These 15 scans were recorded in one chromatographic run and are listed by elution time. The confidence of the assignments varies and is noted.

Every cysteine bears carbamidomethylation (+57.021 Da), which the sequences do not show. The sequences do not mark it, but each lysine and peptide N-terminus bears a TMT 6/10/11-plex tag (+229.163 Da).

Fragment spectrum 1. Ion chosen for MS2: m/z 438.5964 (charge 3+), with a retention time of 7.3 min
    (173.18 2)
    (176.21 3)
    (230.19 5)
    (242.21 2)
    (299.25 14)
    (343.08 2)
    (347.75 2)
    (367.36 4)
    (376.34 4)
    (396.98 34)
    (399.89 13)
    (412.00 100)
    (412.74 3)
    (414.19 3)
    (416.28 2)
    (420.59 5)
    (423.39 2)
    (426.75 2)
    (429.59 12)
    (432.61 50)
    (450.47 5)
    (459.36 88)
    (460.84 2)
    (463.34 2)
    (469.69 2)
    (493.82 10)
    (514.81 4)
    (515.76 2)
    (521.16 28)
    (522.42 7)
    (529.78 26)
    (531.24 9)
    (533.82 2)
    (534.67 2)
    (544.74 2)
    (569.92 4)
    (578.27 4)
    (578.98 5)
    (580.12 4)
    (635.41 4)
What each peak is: nothing assigned
Possible identities: no peptide assigned

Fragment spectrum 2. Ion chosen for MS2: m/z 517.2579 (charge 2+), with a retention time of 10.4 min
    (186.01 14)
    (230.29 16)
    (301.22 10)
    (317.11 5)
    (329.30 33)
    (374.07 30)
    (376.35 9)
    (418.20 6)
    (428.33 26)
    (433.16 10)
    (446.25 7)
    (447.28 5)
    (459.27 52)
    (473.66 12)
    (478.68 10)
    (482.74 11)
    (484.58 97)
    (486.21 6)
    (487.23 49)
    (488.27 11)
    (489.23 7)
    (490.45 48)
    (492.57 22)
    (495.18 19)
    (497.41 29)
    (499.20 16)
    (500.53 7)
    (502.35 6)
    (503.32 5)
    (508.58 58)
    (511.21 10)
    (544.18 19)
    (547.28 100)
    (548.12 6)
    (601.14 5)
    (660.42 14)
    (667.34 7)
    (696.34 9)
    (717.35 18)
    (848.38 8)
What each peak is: nothing assigned
Possible identities: no peptide assigned

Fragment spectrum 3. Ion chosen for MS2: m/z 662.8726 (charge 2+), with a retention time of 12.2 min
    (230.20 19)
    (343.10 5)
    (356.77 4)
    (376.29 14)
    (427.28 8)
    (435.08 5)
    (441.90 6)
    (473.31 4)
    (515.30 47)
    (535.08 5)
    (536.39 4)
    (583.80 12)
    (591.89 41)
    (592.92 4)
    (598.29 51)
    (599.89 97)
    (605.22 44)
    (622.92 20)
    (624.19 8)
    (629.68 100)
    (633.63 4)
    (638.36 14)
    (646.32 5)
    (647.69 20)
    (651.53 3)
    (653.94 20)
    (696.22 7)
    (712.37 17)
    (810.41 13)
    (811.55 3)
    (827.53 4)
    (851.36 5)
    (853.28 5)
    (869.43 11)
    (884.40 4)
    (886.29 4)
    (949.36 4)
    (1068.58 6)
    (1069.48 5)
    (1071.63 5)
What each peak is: 376.29 -> y1 | 629.68 -> y3 | 810.41 -> y4 | 343.10 -> b1 | 515.30 -> b3 | 696.22 -> b4 | 949.36 -> b6 | 712.37 -> y4-H3PO4 | 356.77 -> y4-H3PO4++ | 827.53 -> y5-H3PO4 | 884.40 -> y6-H3PO4 | 598.29 -> b4-H3PO4 | 851.36 -> b6-H3PO4 | 653.94 -> precursor-H2O++ | 811.55 -> y4 isotope
Possible identities:
  LGDT[Phospho]PRK (probable, 85%)

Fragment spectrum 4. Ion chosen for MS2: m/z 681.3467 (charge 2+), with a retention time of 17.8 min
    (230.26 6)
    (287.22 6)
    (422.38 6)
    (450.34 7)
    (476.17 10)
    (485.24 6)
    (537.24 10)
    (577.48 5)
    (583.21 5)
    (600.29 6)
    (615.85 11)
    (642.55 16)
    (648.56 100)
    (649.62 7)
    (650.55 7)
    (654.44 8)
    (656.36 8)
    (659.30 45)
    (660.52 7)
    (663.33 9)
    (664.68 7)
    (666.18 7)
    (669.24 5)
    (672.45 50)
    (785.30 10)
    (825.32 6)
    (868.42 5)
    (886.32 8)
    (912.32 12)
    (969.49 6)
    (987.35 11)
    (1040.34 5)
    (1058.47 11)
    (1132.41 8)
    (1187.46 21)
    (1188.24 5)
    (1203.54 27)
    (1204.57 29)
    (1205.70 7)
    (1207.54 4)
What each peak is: 476.17 -> y4 | 825.32 -> y7 | 912.32 -> y8 | 287.22 -> b1 | 450.34 -> b2 | 537.24 -> b3 | 785.30 -> b5 | 886.32 -> b6 | 987.35 -> b7 | 1058.47 -> b8 | 1187.46 -> b9 | 666.18 -> b4-H2O | 868.42 -> b6-H2O | 969.49 -> b7-H2O | 1040.34 -> b8-H2O | 656.36 -> a4 | 672.45 -> precursor-H2O++
Possible identities:
  GYSFTTTAER (secure, 99%)

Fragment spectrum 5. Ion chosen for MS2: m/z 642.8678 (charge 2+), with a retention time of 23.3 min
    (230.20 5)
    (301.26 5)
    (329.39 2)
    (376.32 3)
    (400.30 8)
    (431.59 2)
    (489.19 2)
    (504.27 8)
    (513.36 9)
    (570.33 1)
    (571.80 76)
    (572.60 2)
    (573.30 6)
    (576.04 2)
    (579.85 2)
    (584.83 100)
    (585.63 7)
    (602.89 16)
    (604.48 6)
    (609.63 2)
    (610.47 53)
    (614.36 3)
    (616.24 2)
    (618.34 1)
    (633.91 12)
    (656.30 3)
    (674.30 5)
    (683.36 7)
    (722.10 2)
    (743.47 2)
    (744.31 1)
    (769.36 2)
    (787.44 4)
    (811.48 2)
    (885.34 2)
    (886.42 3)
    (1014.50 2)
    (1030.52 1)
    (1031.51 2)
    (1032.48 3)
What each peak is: 376.32 -> y1 | 504.27 -> y2 | 301.26 -> b1 | 400.30 -> b2 | 513.36 -> b3 | 614.36 -> b4 | 573.30 -> y3-H3PO4 | 674.30 -> y4-H3PO4 | 787.44 -> y5-H3PO4 | 886.42 -> y6-H3PO4 | 683.36 -> b5-H3PO4 | 811.48 -> b6-H3PO4 | 633.91 -> precursor-H2O++
Possible identities:
  AVLTS[Phospho]QK (probable, 95%)

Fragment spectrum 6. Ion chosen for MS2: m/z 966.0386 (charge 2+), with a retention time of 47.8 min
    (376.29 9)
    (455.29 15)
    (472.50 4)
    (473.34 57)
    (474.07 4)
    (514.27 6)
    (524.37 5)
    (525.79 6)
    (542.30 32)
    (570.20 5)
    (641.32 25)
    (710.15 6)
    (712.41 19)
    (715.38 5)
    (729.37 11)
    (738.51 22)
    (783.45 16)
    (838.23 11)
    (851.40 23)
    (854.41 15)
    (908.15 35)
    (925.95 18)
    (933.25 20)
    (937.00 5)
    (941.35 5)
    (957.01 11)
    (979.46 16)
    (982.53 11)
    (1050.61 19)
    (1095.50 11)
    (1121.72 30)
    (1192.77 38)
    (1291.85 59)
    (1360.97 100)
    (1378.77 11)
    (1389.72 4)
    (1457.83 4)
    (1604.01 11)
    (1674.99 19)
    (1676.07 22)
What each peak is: nothing assigned
Possible identities: unknown

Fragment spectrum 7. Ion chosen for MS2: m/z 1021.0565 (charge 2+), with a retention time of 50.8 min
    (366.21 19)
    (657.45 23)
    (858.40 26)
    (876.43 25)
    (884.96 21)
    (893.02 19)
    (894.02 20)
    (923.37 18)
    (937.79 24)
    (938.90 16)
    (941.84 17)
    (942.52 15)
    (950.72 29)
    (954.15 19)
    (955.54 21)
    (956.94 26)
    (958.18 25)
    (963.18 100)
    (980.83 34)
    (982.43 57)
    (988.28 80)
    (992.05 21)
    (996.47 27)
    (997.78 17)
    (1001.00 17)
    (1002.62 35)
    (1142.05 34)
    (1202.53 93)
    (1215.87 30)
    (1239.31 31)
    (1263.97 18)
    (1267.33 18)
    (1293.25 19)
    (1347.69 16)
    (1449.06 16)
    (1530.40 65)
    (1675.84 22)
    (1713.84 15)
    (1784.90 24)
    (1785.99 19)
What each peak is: 858.40 -> y8 | 1215.87 -> y9 | 884.96 -> b13-H3PO4++
Possible identities:
  S[Phospho]NSVEKPVSSILSR (outside chance, 30%)
  SNS[Phospho]VEKPVSSILSR (outside chance, 25%)
Localization is not certain.

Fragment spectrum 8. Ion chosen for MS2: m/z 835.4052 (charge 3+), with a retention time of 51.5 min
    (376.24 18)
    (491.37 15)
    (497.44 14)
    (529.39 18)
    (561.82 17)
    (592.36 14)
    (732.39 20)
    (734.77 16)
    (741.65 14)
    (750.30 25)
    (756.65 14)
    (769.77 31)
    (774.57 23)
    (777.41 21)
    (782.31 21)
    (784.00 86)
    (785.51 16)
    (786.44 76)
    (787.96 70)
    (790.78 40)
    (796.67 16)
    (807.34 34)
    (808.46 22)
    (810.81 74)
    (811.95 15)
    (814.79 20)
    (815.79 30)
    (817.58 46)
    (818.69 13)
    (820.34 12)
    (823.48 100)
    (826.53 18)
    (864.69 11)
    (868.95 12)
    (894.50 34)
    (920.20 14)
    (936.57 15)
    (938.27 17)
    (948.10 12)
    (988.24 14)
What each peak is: 376.24 -> y1 | 491.37 -> y2 | 592.36 -> y3 | 750.30 -> y5 | 938.27 -> y7 | 784.00 -> b12++ | 732.39 -> y5-H2O | 734.77 -> b12-H3PO4++ | 868.95 -> b14-H2O++
Possible identities:
  QALLGDS[Phospho]GSQNWSTGTTDK (uncertain, 45%)
  QALLGDSGS[Phospho]QNWSTGTTDK (outside chance, 35%)
Localization is not certain.

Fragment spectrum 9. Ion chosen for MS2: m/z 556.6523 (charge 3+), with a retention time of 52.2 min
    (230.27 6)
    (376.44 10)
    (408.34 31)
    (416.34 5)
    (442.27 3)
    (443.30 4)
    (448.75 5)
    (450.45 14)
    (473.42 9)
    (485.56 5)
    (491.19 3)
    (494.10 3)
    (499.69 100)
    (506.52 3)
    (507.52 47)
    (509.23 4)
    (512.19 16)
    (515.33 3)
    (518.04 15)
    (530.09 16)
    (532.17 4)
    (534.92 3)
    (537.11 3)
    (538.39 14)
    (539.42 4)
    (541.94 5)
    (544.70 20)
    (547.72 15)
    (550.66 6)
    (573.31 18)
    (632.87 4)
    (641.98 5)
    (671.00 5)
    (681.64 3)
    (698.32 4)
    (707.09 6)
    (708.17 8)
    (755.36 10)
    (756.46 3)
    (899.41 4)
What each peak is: nothing assigned
Possible identities: no confident match

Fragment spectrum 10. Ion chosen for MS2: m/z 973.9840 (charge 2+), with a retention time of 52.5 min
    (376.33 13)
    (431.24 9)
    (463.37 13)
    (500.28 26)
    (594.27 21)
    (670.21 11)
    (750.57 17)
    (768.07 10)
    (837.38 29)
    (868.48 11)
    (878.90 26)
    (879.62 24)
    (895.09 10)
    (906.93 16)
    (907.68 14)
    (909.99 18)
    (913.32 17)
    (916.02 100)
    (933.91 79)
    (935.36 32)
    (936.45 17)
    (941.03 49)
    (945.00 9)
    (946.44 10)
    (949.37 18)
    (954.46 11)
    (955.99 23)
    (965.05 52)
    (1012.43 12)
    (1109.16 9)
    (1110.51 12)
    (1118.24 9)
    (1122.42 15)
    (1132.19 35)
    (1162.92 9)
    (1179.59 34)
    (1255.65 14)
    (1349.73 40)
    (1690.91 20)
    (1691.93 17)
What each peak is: 376.33 -> y1 | 463.37 -> y2 | 594.27 -> y3 | 837.38 -> y6 | 936.45 -> y7 | 1122.42 -> y9 | 1179.59 -> y10 | 1349.73 -> y12 | 431.24 -> b2 | 1110.51 -> b9 | 500.28 -> b3-H3PO4 | 670.21 -> b5-H3PO4 | 913.32 -> b8-H3PO4 | 1012.43 -> b9-H3PO4 | 1255.65 -> b12-H3PO4 | 965.05 -> precursor-H2O++
Possible identities:
  SNS[Phospho]GLGGEVSGVMSK (probable, 90%)

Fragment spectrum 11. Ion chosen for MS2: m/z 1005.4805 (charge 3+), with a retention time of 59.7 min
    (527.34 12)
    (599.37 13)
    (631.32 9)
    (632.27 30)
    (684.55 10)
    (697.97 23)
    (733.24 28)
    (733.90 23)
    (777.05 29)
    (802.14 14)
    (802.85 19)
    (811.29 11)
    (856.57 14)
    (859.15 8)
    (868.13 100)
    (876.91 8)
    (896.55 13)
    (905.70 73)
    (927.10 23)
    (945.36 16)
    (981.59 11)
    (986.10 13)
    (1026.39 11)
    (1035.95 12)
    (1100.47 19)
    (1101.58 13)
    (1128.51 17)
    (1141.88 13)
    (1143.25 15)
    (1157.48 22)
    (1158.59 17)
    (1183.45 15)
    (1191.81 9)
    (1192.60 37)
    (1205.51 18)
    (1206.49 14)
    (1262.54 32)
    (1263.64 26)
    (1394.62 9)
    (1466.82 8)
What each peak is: 876.91 -> y18++ | 905.70 -> y19++ | 811.29 -> b5 | 1205.51 -> b9 | 1262.54 -> b10 | 859.15 -> b15++ | 868.13 -> y18-H2O++ | 856.57 -> y19-H3PO4++ | 896.55 -> y19-H2O++ | 1206.49 -> b9 isotope | 1263.64 -> b10 isotope
Possible identities:
  EHVESHGSLGAQASPAS[Phospho]AAAAEGSATRR (outside chance, 20%)
  EHVESHGSLGAQASPASAAAAEGS[Phospho]ATRR (outside chance, 15%)
  EHVESHGSLGAQAS[Phospho]PASAAAAEGSATRR (outside chance, 15%)
  EHVESHGSLGAQASPASAAAAEGSAT[Phospho]RR (outside chance, 5%)
Localization is not certain.

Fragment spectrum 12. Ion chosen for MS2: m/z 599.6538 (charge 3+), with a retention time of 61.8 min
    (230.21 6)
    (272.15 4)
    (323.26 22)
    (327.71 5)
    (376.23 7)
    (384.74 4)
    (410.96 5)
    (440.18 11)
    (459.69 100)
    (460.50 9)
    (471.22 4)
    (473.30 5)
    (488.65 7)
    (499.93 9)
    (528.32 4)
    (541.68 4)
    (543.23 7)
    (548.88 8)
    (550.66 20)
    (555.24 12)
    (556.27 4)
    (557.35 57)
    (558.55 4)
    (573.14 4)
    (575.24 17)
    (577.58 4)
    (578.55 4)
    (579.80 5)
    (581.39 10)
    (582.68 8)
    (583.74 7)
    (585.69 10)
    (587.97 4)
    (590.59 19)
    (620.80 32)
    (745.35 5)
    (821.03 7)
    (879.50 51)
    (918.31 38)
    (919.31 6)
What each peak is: 272.15 -> y2 | 918.31 -> y8 | 459.69 -> y8++ | 620.80 -> y11++ | 557.35 -> b3 | 879.50 -> b6 | 440.18 -> b6++ | 488.65 -> b7++ | 528.32 -> b8-H2O++ | 585.69 -> b9-H2O++ | 558.55 -> b3 isotope | 919.31 -> y8 isotope
Possible identities:
  TLIPPQPPDVAS[Phospho]PR (favoured, 75%)

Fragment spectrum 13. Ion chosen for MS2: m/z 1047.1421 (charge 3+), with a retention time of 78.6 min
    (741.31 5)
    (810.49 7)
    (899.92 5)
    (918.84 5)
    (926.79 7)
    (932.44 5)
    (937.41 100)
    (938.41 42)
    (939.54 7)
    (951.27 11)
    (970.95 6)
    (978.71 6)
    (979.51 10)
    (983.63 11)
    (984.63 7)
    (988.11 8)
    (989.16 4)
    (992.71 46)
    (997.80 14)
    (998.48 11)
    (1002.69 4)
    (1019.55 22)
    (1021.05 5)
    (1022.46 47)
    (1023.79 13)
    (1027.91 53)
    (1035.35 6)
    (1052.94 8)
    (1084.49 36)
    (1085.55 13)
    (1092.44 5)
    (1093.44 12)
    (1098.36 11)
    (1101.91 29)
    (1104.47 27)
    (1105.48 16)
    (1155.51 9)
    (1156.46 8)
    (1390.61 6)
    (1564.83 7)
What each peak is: nothing assigned
Possible identities: unidentified

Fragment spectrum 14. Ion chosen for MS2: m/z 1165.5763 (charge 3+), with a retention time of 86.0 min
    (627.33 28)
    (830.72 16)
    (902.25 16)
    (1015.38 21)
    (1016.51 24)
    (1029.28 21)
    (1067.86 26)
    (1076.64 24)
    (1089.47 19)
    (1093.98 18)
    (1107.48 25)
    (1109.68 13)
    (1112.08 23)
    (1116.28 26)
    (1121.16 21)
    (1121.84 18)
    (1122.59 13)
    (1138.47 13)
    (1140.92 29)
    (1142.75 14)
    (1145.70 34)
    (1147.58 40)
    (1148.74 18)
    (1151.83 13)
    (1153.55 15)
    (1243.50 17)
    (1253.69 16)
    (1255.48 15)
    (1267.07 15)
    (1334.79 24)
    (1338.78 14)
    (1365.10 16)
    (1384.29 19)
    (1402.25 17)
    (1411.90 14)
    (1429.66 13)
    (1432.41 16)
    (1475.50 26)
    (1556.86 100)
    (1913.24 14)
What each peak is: nothing assigned
Possible identities: unidentified

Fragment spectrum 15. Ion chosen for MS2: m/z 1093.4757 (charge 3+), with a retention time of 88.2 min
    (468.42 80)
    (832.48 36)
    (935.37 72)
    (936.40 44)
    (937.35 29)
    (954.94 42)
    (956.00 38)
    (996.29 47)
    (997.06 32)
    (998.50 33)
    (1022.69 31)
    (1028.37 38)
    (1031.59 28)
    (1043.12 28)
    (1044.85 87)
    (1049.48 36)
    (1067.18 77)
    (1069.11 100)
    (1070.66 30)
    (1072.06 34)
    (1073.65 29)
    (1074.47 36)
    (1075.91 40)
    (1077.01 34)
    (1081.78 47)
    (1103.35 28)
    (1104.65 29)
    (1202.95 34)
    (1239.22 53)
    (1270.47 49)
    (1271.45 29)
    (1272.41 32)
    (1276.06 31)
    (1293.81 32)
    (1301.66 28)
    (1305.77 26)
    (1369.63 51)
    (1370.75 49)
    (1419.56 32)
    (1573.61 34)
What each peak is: nothing assigned
Possible identities: unassigned

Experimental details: The sample derives from Homo sapiens. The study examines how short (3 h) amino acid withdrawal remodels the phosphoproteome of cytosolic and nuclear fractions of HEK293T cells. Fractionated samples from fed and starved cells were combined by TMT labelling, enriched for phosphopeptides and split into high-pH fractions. Sample conditions: strain: HEK293T; material: cells; extract: phosphopeptide enrichment (Fe-NTA); fraction: 6. Peptides were produced with trypsin as the protease. Spectra were acquired by CID fragmentation; the instrument was Orbitrap Fusion Lumos. Expect fragment mass errors of up to 0.5 m/z.